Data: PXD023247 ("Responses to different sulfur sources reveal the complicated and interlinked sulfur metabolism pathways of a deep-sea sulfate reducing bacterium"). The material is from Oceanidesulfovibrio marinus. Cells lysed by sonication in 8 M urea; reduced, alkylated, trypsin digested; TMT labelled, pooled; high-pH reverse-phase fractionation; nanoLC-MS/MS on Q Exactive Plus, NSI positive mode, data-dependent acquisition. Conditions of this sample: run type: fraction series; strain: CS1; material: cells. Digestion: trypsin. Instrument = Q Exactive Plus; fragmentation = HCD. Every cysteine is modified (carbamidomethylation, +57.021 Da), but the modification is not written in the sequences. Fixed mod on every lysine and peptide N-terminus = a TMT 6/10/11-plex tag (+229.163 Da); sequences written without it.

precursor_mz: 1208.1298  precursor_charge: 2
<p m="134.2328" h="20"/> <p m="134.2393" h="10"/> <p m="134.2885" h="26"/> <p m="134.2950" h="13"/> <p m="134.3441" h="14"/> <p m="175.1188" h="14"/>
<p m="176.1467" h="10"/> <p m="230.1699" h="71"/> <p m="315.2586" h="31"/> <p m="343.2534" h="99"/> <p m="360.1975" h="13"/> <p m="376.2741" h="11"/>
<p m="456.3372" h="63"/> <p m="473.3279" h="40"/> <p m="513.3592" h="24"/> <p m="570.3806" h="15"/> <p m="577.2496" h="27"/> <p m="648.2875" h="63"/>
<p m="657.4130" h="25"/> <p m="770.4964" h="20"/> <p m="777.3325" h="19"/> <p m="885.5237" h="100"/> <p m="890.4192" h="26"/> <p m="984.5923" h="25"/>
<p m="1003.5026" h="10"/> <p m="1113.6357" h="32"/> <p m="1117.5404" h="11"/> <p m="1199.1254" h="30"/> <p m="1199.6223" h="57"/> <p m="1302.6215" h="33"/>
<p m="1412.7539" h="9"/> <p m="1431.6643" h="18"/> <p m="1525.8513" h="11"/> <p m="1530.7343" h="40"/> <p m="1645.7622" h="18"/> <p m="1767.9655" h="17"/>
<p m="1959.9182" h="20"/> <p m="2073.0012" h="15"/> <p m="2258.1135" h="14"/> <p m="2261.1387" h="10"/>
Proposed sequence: LLGGSIDVEGQNILEAGCGAGR
Match confidence: 0.99
Modifications: only the fixed ones | Molecular formula: C98[13C]4H172N29[15N]O35S | Matched intensity: 85% | Bond coverage: 17 of 21 | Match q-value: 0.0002
Assigned peaks:
175.1188 → y1
360.1975 → y4
577.2496 → y6
648.2875 → y7
777.3325 → y8
890.4192 → y9
1003.5026 → y10
1117.5404 → y11
1302.6215 → y13
1431.6643 → y14
1530.7343 → y15
1645.7622 → y16
1959.9182 → y20
2073.0012 → y21
343.2534 → b1
456.3372 → b2
513.3592 → b3
570.3806 → b4
657.4130 → b5
770.4964 → b6
885.5237 → b7
984.5923 → b8
1113.6357 → b9
1412.7539 → b12
1525.8513 → b13
1767.9655 → b15
315.2586 → a1
1199.1254 → parent-H2O++
1199.6223 → parent-NH3++
230.1699 → cleaved tag